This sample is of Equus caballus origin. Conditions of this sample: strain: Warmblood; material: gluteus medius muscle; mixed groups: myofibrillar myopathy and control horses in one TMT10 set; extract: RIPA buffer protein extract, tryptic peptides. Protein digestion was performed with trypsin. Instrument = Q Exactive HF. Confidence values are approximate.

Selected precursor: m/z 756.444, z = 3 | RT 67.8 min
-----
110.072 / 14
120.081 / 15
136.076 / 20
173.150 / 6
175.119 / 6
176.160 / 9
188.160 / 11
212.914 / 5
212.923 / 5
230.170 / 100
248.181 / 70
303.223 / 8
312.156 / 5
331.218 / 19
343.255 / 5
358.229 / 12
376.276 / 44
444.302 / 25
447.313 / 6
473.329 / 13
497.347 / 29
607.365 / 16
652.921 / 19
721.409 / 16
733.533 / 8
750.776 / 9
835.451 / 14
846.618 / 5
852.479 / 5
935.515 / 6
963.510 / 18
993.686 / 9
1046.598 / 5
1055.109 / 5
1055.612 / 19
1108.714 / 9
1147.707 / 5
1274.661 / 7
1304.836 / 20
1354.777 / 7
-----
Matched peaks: 376.28 y1; 733.53 y2; 846.62 y3; 993.69 y4; 497.35 y4++; 1108.71 y5; 1304.84 y7; 652.92 y7++; 331.22 b1; 444.30 b2; 607.37 b3; 721.41 b4; 835.45 b5; 963.51 b6; 1274.66 b9; 303.22 a1; 935.52 a6; 750.78 precursor-NH3+++; 312.16 PVD internal; 120.08 imm. F; 136.08 imm. Y; 230.17 intact tag
Candidates:
#1 [TMT6plex]-TLYNNQPVDFLK[TMT6plex]K[TMT6plex]: secure
Modifications: a TMT 6/10/11-plex tag on the N-terminus, a TMT 6/10/11-plex tag on K12 and a TMT 6/10/11-plex tag on K13 | Molecular formula: C97[13C]12H174N21[15N]3O27 | Calculated mass: 2266.3294 Da | Matched intensity: 67% | Neutral mass: 2266.310 Da | Order not shown by the fragments: P7-V8